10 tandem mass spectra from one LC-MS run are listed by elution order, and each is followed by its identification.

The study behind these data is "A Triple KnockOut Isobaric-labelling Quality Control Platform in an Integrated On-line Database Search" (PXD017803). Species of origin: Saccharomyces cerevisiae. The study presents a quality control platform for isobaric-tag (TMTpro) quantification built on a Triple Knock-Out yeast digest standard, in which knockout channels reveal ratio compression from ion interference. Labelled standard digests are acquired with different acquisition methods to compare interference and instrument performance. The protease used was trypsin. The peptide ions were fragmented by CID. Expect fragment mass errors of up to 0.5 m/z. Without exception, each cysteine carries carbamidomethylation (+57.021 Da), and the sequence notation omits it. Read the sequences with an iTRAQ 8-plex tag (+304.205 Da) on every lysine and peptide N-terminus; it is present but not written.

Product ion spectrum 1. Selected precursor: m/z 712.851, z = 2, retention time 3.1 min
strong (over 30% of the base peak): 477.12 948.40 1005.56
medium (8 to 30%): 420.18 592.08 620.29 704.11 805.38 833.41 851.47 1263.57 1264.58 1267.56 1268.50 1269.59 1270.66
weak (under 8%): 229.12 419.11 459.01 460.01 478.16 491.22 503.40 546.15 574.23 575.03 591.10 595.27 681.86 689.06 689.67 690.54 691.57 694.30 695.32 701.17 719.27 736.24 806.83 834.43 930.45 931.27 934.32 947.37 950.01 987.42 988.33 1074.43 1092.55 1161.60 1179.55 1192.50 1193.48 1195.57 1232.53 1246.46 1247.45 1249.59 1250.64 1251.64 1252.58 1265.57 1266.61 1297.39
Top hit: DAEVNN[Deamidated]GSSAR
Reliability: 0.98
Formula: C49[13C]7H93N18[15N]O24
Calculated monoisotopic mass: 1423.6846 Da
Measured neutral mass: 1423.687 Da
Fragment matches: 477.12 -> y5 | 592.08 -> y6 | 805.38 -> y8 | 934.32 -> y9 | 1005.56 -> y10 | 491.22 -> b2 | 620.29 -> b3 | 719.27 -> b4 | 833.41 -> b5 | 948.40 -> b6 | 1179.55 -> b9 | 1250.64 -> b10 | 574.23 -> y6-H2O | 930.45 -> b6-H2O | 931.27 -> b6-NH3 | 420.18 -> y4 or b1 | 704.11 -> precursor-H2O++ | 478.16 -> y5 iso1 | 575.03 -> y6-H2O iso1 | 834.43 -> b5 iso1 | 1251.64 -> b10 iso1

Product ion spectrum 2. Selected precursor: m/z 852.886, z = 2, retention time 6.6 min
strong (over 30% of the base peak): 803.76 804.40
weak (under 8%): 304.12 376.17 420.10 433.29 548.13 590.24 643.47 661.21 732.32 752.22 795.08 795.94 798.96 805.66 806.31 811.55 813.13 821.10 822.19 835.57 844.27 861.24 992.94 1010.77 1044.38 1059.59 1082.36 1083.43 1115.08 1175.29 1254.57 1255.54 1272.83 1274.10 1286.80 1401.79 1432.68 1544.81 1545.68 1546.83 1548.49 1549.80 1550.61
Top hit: ALTAAEES[Phospho]DEER
Reliability: 0.90
Formula: C59[13C]7H110N18[15N]O31P
Calculated monoisotopic mass: 1703.7558 Da
Measured neutral mass: 1703.757 Da
Fragment matches: 433.29 -> y3 | 844.27 -> y6 | 1272.83 -> b9 | 643.47 -> b4-H2O | 1059.59 -> b8-H3PO4 | 1432.68 -> b11-H3PO4 | 803.76 -> precursor-H3PO4++

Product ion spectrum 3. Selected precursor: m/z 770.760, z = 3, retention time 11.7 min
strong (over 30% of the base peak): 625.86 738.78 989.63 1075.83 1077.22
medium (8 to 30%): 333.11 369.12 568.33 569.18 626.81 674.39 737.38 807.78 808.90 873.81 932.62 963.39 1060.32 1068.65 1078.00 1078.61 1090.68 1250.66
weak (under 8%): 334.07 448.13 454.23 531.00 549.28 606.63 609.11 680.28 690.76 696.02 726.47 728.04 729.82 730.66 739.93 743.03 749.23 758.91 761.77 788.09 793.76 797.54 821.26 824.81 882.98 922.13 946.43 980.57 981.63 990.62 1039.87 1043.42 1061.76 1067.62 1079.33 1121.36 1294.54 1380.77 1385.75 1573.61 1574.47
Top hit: KPTSNNPPGIFTN[Deamidated]GTR
Reliability: 0.98
Formula: C87[13C]14H164N28[15N]2O31
Calculated monoisotopic mass: 2309.2589 Da
Measured neutral mass: 2309.258 Da
Fragment matches: 333.11 -> y3 | 448.13 -> y4 | 549.28 -> y5 | 963.39 -> y9 | 738.78 -> y14++ | 1573.61 -> y15 | 737.38 -> b1 | 369.12 -> b1++ | 569.18 -> b5++ | 1250.66 -> b6 | 625.86 -> b6++ | 674.39 -> b7++ | 807.78 -> b10++ | 989.63 -> b13++ | 1068.65 -> b15++ | 1043.42 -> y10-NH3 | 729.82 -> y14-H2O++ | 980.57 -> b13-H2O++ | 1060.32 -> y10 or b15-NH3++

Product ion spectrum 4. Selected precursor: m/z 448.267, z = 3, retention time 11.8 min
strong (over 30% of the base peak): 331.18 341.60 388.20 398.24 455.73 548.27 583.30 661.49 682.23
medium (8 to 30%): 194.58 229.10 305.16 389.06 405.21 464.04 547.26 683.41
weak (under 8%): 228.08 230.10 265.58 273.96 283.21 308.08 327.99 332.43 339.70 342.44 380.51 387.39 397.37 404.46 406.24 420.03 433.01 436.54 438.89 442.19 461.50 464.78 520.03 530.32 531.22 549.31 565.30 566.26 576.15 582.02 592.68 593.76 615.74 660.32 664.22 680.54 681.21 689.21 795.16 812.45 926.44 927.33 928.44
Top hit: TYLLERSR via the M+1 peak
Reliability: 0.90
Formula: C52[13C]7H100N17[15N]O17
Calculated monoisotopic mass: 1340.7719 Da
Measured neutral mass: 1341.779 Da (M+1 peak)
Fragment matches: 547.26 -> y4 | 273.96 -> y4++ | 660.32 -> y5 | 331.18 -> y5++ | 387.39 -> y6++ | 682.23 -> b3 | 398.24 -> b4++ | 530.32 -> y4-NH3 | 531.22 -> y4-NH3 iso1 | 683.41 -> b3 iso1

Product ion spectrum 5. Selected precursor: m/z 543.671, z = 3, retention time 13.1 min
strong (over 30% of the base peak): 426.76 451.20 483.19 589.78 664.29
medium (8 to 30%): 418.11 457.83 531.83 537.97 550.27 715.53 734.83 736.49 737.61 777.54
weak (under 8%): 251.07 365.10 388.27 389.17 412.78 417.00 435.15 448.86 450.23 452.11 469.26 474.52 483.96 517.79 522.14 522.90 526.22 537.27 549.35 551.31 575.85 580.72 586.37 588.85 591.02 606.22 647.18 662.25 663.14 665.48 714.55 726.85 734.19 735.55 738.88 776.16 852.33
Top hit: IPAEHLNVK
Reliability: 0.99
Formula: C60[13C]14H125N19[15N]2O19
Calculated monoisotopic mass: 1627.9871 Da
Measured neutral mass: 1627.991 Da
Fragment matches: 451.20 -> y1 | 550.27 -> y2 | 664.29 -> y3 | 777.54 -> y4 | 457.83 -> y5++ | 606.22 -> y8++ | 418.11 -> b1 | 586.37 -> b3 | 715.53 -> b4 | 852.33 -> b5 | 426.76 -> b5++ | 483.19 -> b6++ | 589.78 -> b8++ | 537.97 -> precursor-H2O+++ | 452.11 -> y1 iso1 | 551.31 -> y2 iso1 | 665.48 -> y3 iso1

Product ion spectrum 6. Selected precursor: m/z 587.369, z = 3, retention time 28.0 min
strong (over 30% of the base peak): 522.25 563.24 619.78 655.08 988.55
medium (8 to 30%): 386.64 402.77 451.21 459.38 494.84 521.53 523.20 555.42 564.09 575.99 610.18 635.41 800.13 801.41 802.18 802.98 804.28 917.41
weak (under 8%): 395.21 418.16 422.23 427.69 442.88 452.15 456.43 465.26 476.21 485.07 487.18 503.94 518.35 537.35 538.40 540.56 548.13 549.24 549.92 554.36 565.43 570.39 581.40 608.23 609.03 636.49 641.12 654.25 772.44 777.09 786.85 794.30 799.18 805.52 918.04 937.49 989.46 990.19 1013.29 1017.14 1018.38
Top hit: ISEAVLAHIAK
Reliability: 0.99
Formula: C66[13C]14H138N20[15N]2O21
Calculated monoisotopic mass: 1759.0817 Da
Measured neutral mass: 1759.085 Da
Fragment matches: 451.21 -> y1 | 522.25 -> y2 | 635.41 -> y3 | 772.44 -> y4 | 386.64 -> y4++ | 422.23 -> y5++ | 418.16 -> b1 | 804.28 -> b5 | 402.77 -> b5++ | 917.41 -> b6 | 459.38 -> b6++ | 988.55 -> b7 | 494.84 -> b7++ | 563.24 -> b8++ | 619.78 -> b9++ | 655.08 -> b10++ | 487.18 -> b2-H2O | 452.15 -> y1 iso1 | 523.20 -> y2 iso1 | 636.49 -> y3 iso1 | 989.46 -> b7 iso1

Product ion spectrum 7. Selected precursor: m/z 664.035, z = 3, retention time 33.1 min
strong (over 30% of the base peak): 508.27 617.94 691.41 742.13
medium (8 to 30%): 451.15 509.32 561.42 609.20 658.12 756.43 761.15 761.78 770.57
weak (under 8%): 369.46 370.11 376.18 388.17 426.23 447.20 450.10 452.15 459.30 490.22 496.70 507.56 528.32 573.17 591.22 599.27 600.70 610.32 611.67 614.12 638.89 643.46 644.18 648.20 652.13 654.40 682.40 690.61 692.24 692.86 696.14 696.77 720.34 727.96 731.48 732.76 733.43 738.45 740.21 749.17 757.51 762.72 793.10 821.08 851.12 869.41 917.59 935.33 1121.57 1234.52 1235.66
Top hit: AAGSASWGELFTGK
Reliability: 0.99
Formula: C76[13C]14H140N22[15N]2O26
Calculated monoisotopic mass: 1989.0781 Da
Measured neutral mass: 1989.083 Da
Fragment matches: 451.15 -> y1 | 508.27 -> y2 | 609.20 -> y3 | 756.43 -> y4 | 935.33 -> b7 | 561.42 -> b9++ | 617.94 -> b10++ | 691.41 -> b11++ | 742.13 -> b12++ | 770.57 -> b13++ | 738.45 -> y4-H2O | 644.18 -> b5-H2O | 459.30 -> b7-H2O++ | 732.76 -> b12-H2O++ | 761.15 -> b13-H2O++ | 658.12 -> precursor-H2O+++ | 452.15 -> y1 iso1 | 509.32 -> y2 iso1 | 610.32 -> y3 iso1 | 757.51 -> y4 iso1

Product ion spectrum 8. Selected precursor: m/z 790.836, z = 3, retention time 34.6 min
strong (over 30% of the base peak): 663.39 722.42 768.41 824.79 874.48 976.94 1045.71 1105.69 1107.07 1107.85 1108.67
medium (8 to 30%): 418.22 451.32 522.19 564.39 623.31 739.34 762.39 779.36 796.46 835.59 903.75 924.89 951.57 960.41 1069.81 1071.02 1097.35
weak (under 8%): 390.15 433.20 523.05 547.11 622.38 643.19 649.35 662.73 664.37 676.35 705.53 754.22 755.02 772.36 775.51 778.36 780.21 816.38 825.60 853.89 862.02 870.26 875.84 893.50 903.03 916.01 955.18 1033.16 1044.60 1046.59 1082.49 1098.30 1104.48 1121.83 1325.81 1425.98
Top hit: IFVDNKPIIVTAK
Reliability: 0.99
Formula: C90[13C]21H188N25[15N]3O27
Calculated monoisotopic mass: 2369.4814 Da
Measured neutral mass: 2369.486 Da
Fragment matches: 451.32 -> y1 | 522.19 -> y2 | 623.31 -> y3 | 722.42 -> y4 | 835.59 -> y5 | 1045.71 -> y7 | 739.34 -> y8++ | 796.46 -> y9++ | 853.89 -> y10++ | 903.75 -> y11++ | 976.94 -> y12++ | 418.22 -> b1 | 779.36 -> b4 | 893.50 -> b5 | 1325.81 -> b6 | 663.39 -> b6++ | 768.41 -> b8++ | 824.79 -> b9++ | 874.48 -> b10++ | 924.89 -> b11++ | 960.41 -> b12++ | 433.20 -> y1-H2O | 762.39 -> b4-NH3 | 951.57 -> b12-H2O++ | 523.05 -> y2 iso1 | 780.21 -> b4 iso1 | 1046.59 -> y7 iso1

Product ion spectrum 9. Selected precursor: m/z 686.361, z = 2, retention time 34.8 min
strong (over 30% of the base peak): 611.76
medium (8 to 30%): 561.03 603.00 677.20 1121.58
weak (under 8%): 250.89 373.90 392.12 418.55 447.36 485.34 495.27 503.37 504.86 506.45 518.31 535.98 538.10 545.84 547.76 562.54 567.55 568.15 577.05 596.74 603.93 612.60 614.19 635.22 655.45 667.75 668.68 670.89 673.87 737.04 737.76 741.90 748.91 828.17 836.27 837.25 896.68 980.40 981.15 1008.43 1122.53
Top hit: SPTFVGDLTM
Reliability: 0.99
Formula: C54[13C]7H98N13[15N]O19S
Calculated monoisotopic mass: 1370.7059 Da
Measured neutral mass: 1370.707 Da
Fragment matches: 250.89 -> y2 | 535.98 -> y5 | 635.22 -> y6 | 392.12 -> b1 | 836.27 -> b5 | 1008.43 -> b7 | 1121.58 -> b8 | 677.20 -> precursor-H2O++ | 837.25 -> b5 iso1 | 1122.53 -> b8 iso1

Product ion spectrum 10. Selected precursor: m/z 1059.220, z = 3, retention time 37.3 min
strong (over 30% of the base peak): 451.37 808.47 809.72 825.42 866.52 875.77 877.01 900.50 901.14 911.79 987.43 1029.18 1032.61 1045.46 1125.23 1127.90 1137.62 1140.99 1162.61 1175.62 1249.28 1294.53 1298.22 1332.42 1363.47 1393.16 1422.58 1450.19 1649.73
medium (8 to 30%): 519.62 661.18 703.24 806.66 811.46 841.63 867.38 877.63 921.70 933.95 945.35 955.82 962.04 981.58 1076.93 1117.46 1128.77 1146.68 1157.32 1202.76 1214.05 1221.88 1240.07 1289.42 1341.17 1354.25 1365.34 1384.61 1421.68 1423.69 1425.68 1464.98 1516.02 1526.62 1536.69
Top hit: N[Deamidated]GLLSNNQYINLTQCDTLEDLK
Reliability: 0.85
Formula: C122[13C]14H223N35[15N]2O47S
Calculated monoisotopic mass: 3174.6328 Da
Measured neutral mass: 3174.638 Da
Fragment matches: 451.37 -> y1 | 808.47 -> y4 | 921.70 -> y5 | 1137.62 -> y7 | 1425.68 -> y9 | 1526.62 -> y10 | 877.63 -> y12++ | 933.95 -> y13++ | 703.24 -> b4 | 1146.68 -> b8 | 1422.58 -> b10 | 1536.69 -> b11 | 1649.73 -> b12 | 825.42 -> b12++ | 875.77 -> b13++ | 1127.90 -> b17++ | 1249.28 -> b19++ | 1363.47 -> b21++ | 811.46 -> y11-H2O++ | 1341.17 -> y20-H2O++ | 1175.62 -> b18-H2O++ | 1240.07 -> b19-H2O++ | 1354.25 -> b21-H2O++ | 1423.69 -> b10 iso1